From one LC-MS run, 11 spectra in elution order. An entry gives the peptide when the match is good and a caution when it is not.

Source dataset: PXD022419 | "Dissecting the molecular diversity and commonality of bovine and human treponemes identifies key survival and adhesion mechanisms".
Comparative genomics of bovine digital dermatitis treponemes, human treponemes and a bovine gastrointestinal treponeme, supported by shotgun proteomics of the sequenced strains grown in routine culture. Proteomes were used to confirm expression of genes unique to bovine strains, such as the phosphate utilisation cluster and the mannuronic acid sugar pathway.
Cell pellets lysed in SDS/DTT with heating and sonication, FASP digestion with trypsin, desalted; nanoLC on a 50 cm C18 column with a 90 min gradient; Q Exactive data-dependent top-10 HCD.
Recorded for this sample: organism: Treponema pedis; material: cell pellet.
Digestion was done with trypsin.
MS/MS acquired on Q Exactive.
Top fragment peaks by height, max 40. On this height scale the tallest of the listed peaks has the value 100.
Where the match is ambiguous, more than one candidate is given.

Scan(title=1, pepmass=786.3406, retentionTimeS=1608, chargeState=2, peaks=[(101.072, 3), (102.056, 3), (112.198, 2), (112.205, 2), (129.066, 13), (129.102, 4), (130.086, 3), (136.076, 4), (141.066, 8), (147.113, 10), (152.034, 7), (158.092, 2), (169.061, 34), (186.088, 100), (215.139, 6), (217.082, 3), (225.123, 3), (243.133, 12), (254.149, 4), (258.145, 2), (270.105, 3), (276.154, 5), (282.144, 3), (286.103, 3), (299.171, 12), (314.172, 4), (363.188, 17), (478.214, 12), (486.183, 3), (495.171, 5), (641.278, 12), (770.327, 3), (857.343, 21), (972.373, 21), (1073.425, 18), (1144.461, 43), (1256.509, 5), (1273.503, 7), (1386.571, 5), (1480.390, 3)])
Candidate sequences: {"GQLEATDSEYDSEK": "99%"}
Bonds covered: 12 of 13
Neutral mass: 1570.667 Da
Ions assigned:
- 101.07: immonium Q
- 102.06: immonium E
- 129.10: y1-H2O
- 130.09: y1-NH3
- 136.08: immonium Y
- 147.11: y1
- 158.09: a2
- 169.06: b2-NH3
- 186.09: b2
- 215.14: internal-LE-CO
- 217.08: internal-TD
- 225.12: internal-LE-H2O
- 243.13: internal-LE
- 258.15: y2-H2O
- 276.15: y2
- 282.14: b3-NH3
- 299.17: b3
- 314.17: internal-LEA
- 363.19: y3
- 478.21: y4
- 495.17: internal-DSEY
- 641.28: y5
- 770.33: y6
- 857.34: y7
- 972.37: y8
- 1073.43: y9
- 1144.46: y10
- 1273.50: y11
- 1386.57: y12

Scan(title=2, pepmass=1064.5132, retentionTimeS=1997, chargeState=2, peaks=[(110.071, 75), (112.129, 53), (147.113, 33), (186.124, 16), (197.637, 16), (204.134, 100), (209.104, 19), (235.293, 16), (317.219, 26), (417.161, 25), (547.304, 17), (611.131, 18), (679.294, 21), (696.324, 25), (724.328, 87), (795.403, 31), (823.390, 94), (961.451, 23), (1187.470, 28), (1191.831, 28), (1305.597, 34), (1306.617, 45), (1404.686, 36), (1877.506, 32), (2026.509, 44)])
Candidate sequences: {"GTEEVAHVASVSANNDTEIGK": "90%"}
Bonds covered: 8 of 20
Neutral mass: 2127.012 Da
Ions assigned:
- 110.07: immonium H
- 147.11: y1
- 186.12: y2-H2O
- 204.13: y2
- 209.10: internal-AH
- 317.22: y3
- 417.16: b4
- 547.30: y5
- 724.33: b7
- 795.40: a8
- 823.39: b8
- 961.45: y9
- 1404.69: y14

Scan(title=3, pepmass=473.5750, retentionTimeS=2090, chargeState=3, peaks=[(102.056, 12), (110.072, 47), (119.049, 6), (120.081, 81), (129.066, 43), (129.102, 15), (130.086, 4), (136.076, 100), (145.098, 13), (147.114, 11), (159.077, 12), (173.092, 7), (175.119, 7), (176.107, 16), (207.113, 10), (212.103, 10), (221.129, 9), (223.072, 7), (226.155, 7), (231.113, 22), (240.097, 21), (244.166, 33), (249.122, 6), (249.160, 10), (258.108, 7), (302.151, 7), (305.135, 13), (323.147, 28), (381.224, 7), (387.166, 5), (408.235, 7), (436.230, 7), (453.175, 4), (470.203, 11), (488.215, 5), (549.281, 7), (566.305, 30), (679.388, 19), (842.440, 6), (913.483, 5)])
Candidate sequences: {"EQFTAYINAHPK": "99%"}
Bonds covered: 7 of 11
Neutral mass: 1417.703 Da
Ions assigned:
- 102.06: a1
- 110.07: immonium H
- 120.08: immonium F
- 129.10: y1-H2O
- 130.09: y1-NH3
- 136.08: immonium Y
- 145.10: internal-TA-CO
- 147.11: y1
- 173.09: internal-TA
- 221.13: internal-FT-CO
- 226.16: y2-H2O
- 231.11: internal-FT-H2O
- 240.10: b2-H2O
- 244.17: y2
- 249.12: internal-FT
- 258.11: b2
- 323.15: internal-NAH
- 381.22: y3
- 387.17: b3-H2O
- 436.23: internal-INAH
- 488.22: b4-H2O
- 549.28: y5-NH3
- 566.31: y5
- 679.39: y6
- 913.48: y8

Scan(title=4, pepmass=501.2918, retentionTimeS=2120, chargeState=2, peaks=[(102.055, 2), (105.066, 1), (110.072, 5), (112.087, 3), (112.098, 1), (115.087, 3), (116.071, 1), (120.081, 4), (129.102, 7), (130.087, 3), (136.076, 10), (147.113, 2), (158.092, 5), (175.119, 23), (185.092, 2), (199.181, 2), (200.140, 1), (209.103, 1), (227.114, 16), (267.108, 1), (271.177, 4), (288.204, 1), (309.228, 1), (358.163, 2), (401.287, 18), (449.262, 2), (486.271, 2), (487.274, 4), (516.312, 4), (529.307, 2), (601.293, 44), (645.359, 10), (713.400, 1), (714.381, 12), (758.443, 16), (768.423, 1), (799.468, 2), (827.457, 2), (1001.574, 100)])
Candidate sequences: {"SRIEDIIR": "99%"}
Bonds covered: 6 of 7
Neutral mass: 1000.569 Da
Ions assigned:
- 102.06: immonium E
- 112.09: immonium R-NH3
- 158.09: y1-NH3
- 175.12: y1
- 227.11: b2-NH3
- 271.18: y2-NH3
- 288.20: y2
- 358.16: internal-IED
- 401.29: y3
- 449.26: y7-NH3++
- 486.27: b4
- 516.31: y4
- 601.29: b5
- 645.36: y5
- 714.38: b6
- 758.44: y6
- 799.47: a7
- 827.46: b7
- 1001.57: parent

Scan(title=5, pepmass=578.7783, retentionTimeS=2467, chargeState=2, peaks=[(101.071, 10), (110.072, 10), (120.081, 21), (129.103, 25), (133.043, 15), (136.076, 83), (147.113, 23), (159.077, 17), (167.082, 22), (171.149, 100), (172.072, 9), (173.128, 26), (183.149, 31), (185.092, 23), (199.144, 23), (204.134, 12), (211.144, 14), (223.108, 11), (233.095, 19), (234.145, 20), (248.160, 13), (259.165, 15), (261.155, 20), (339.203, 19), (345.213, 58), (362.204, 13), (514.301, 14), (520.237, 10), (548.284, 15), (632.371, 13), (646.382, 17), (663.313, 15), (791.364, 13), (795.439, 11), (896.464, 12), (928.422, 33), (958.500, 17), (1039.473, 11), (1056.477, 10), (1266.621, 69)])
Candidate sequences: {"NGC[Carbamidomethyl]FSFVPTK": "90%"}
Bonds covered: 4 of 9
Neutral mass: 1155.542 Da
Ions assigned:
- 120.08: immonium F
- 129.10: y1-H2O
- 133.04: immonium C(cam)
- 147.11: y1
- 172.07: b2
- 248.16: y2
- 345.21: y3

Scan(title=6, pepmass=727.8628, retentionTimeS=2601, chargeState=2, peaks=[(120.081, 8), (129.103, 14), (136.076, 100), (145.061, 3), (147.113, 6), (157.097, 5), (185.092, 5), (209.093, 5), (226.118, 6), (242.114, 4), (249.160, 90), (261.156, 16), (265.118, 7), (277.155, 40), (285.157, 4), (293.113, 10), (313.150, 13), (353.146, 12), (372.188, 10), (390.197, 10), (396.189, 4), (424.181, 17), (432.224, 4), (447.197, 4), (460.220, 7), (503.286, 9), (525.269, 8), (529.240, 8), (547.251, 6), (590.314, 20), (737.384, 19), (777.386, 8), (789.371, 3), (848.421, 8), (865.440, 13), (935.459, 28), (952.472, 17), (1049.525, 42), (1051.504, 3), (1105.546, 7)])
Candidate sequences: {"IYEPSGAFSIENK": "99%"}
Bonds covered: 10 of 12
Neutral mass: 1453.711 Da
Ions assigned:
- 120.08: immonium F
- 129.10: y1-H2O
- 136.08: immonium Y
- 145.06: internal-SG
- 147.11: y1
- 157.10: internal-PS-CO
- 185.09: internal-PS
- 242.11: internal-PSG
- 249.16: a2
- 261.16: y2
- 265.12: internal-YE-CO
- 277.16: b2
- 293.11: internal-YE
- 313.15: internal-PSGA
- 372.19: y3-H2O
- 390.20: y3
- 460.22: internal-PSGAF
- 503.29: y4
- 525.27: y10++
- 547.25: internal-PSGAFS
- 590.31: y5
- 737.38: y6
- 848.42: y8-NH3
- 865.44: y8
- 935.46: y9-NH3
- 952.47: y9
- 1049.53: y10

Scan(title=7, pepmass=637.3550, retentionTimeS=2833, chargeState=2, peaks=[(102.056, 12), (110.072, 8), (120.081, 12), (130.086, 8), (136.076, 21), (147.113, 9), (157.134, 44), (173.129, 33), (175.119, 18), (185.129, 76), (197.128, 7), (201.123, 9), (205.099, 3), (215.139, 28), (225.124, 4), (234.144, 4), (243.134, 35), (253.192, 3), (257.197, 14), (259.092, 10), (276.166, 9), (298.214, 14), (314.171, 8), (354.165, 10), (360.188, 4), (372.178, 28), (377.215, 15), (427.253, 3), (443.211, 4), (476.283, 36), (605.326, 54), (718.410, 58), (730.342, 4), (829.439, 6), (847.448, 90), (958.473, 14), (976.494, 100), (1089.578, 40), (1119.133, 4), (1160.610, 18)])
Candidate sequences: {"LALEELEVTTR": "50%", "LALEEIEVTTR": "50%"}
Neutral mass: 1272.695 Da
Ions assigned, assuming the first:
- 102.06: immonium E
- 157.13: a2
- 173.13: internal-VT-CO
- 175.12: y1
- 185.13: b2
- 201.12: internal-VT
- 215.14: internal-LE-CO
- 225.12: internal-LE-H2O
- 243.13: internal-LE
- 259.09: internal-EE
- 276.17: y2
- 298.21: b3
- 314.17: internal-ALE
- 354.17: internal-LEE-H2O
- 360.19: y3-NH3
- 372.18: internal-LEE
- 377.22: y3
- 427.25: b4
- 443.21: internal-ALEE
- 476.28: y4
- 605.33: y5
- 718.41: y6
- 829.44: y7-H2O
- 847.45: y7
- 976.49: y8
- 1089.58: y9
- 1160.61: y10

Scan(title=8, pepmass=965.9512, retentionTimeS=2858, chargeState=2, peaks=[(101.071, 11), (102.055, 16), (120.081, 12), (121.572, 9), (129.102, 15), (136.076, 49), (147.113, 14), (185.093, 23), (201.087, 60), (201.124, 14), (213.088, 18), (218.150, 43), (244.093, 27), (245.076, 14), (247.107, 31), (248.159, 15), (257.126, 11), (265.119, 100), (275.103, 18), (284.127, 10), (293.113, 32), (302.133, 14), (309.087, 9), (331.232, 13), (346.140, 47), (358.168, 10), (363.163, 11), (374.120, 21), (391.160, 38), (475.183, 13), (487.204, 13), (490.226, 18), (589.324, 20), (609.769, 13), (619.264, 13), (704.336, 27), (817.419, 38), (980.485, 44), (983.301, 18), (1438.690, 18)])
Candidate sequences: {"EYAETTQQYIDEEIAK": "99%"}
Bonds covered: 9 of 15
Neutral mass: 1929.888 Da
Ions assigned:
- 101.07: immonium Q
- 102.06: a1
- 129.10: y1-H2O
- 136.08: immonium Y
- 147.11: y1
- 201.09: internal-AE
- 201.12: y2-NH3
- 218.15: y2
- 245.08: internal-DE
- 265.12: a2
- 275.10: b2-H2O
- 293.11: b2
- 302.13: internal-AET
- 331.23: y3
- 346.14: b3-H2O
- 358.17: internal-TQQ
- 475.18: b4-H2O
- 487.20: internal-IDEE
- 589.32: y5
- 704.34: y6
- 817.42: y7
- 980.49: y8
- 1438.69: y12

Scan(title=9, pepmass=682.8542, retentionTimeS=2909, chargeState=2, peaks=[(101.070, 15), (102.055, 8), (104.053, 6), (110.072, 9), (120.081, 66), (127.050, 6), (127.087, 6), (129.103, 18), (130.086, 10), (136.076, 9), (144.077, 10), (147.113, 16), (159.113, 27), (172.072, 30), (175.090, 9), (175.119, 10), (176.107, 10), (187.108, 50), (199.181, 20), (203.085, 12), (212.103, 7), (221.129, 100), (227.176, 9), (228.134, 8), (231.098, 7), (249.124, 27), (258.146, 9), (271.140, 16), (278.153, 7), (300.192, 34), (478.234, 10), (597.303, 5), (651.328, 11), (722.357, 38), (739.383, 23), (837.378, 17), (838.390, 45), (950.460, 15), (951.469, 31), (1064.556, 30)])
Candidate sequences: {"NGVQNIAAFATMK": "99%"}
Bonds covered: 6 of 12
Neutral mass: 1363.694 Da
Ions assigned:
- 101.07: immonium Q
- 104.05: immonium M
- 120.08: immonium F
- 129.10: y1-H2O
- 130.09: y1-NH3
- 144.08: a2
- 147.11: y1
- 172.07: b2
- 271.14: b3
- 278.15: y2
- 597.30: y5
- 722.36: y7-NH3
- 739.38: y7

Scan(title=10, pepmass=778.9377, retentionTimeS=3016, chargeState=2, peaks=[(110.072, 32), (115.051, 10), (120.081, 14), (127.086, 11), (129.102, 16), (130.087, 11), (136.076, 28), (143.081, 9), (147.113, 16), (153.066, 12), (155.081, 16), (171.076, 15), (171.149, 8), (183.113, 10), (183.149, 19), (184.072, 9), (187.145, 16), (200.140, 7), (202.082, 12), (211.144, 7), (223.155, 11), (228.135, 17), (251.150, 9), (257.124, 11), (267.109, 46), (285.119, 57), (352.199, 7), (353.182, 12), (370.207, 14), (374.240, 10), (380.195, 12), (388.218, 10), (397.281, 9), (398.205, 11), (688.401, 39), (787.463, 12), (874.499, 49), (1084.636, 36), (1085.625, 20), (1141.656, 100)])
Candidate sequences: {"GGSTIGPISVSNLNIK": "99%"}
Bonds covered: 9 of 15
Neutral mass: 1555.861 Da
Ions assigned:
- 115.05: b2
- 127.09: internal-GP-CO
- 129.10: y1-H2O
- 130.09: y1-NH3
- 147.11: y1
- 155.08: internal-GP
- 183.15: internal-PI-CO
- 184.07: b3-H2O
- 200.14: internal-NL-CO
- 202.08: b3
- 211.14: internal-PI
- 228.14: internal-NL
- 285.12: b4-H2O
- 374.24: y3
- 398.21: b5-H2O
- 688.40: y6
- 787.46: y7
- 874.50: y8
- 1084.64: y10
- 1141.66: y11

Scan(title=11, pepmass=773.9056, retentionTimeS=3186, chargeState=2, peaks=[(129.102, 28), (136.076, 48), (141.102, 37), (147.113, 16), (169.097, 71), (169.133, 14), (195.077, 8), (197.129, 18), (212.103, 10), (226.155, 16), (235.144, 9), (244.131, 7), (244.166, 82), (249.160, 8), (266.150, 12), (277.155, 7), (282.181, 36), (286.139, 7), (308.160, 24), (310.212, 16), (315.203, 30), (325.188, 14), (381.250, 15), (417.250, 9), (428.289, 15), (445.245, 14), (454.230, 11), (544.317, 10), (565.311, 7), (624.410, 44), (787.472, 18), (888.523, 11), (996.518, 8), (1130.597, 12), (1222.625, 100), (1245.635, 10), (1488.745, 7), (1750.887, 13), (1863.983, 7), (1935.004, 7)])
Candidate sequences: {"NPLPEFNAVGVYAR": "90%"}
Bonds covered: 3 of 13
Neutral mass: 1545.797 Da
Ions assigned:
- 136.08: immonium Y
- 195.08: b2-NH3
- 212.10: b2
- 308.16: b3-NH3
- 325.19: b3
- 565.31: y5
- 1222.63: y11
Looks chimeric with: GDLPALYVDKDGNATYPVLAPK (3+), giving y1 147.11, y2 244.17, b3 286.14, y3 315.20, y4 428.29, b5 454.23, y6 624.41, y7 787.47, y8 888.52, y17 1863.98